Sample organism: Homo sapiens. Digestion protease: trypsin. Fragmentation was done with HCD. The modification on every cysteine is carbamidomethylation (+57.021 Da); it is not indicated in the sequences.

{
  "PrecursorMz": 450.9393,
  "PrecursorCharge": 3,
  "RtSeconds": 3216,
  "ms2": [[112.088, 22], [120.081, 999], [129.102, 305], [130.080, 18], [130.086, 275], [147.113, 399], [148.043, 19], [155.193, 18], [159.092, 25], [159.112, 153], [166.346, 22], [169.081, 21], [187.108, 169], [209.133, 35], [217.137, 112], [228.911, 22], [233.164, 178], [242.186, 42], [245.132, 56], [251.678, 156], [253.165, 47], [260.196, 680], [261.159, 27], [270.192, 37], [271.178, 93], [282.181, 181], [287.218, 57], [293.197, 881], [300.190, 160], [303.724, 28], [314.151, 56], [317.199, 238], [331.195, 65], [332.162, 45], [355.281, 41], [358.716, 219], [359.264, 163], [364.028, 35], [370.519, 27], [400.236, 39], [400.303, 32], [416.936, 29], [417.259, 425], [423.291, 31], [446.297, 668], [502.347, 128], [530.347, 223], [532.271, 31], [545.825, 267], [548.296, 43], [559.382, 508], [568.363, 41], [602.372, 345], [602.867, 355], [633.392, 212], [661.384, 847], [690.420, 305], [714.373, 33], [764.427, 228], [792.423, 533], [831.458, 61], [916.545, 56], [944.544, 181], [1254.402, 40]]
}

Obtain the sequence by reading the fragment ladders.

Precursor record: m/z 450.9393 | charge 3+ | neutral mass 1349.796 Da.

In the y series, reading runs from the C-terminus and begins at water plus a proton (19.018):
y1 147.113: +128.095 = K
y2 260.196: +113.083 = L/I
y3 359.264: +99.068 = V
y4 446.297: +87.033 = S
y5 559.382: +113.085 = L/I
y6 690.420: +131.038 = M
Step from the final y ion to the whole peptide (MH+): 660.38 = an open gap

Start at 1.007 (a proton) and follow the b series from the N-terminus:
b2 261.159: +260.152 = a gap that fits F + L/I (order open)
b3 417.259: +156.100 = R
b4 530.347: +113.088 = L/I
b5 661.384: +131.037 = M
b6 792.423: +131.039 = M

Combined: [gap 260.152]RLMMLSVLK. These steps give only the mass of each gap. Leu and Ile weigh the same, so both are written L.

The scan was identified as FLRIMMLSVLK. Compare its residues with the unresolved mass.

260.152 Da is FL, whose residues add up to 260.152.
Calculated mass 1349.793 Da; observed 1349.796 Da.

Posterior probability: 99%
Ions assigned:
m/z 112.088: immonium R-NH3
m/z 120.081: immonium F
m/z 129.102: y1-H2O
m/z 130.086: y1-NH3
m/z 147.113: y1
m/z 159.112: int SV-CO
m/z 187.108: int SV
m/z 209.133: b3++
m/z 217.137: int IM-CO
m/z 233.164: a2
m/z 242.186: y2-H2O
m/z 245.132: int IM
m/z 260.196: y2
m/z 261.159: b2
m/z 270.192: int LR
m/z 282.181: int LSV-H2O
m/z 300.190: int LSV
m/z 314.151: int MLS-H2O
m/z 331.195: b5++
m/z 332.162: int MLS
m/z 359.264: y3
m/z 400.236: b3-NH3
m/z 417.259: b3
m/z 446.297: y4
m/z 502.347: a4
m/z 530.347: b4
m/z 532.271: int RIMM
m/z 545.825: y9++
m/z 559.382: y5
m/z 602.372: y10++
m/z 633.392: a5
m/z 661.384: b5
m/z 690.420: y6
m/z 764.427: a6
m/z 792.423: b6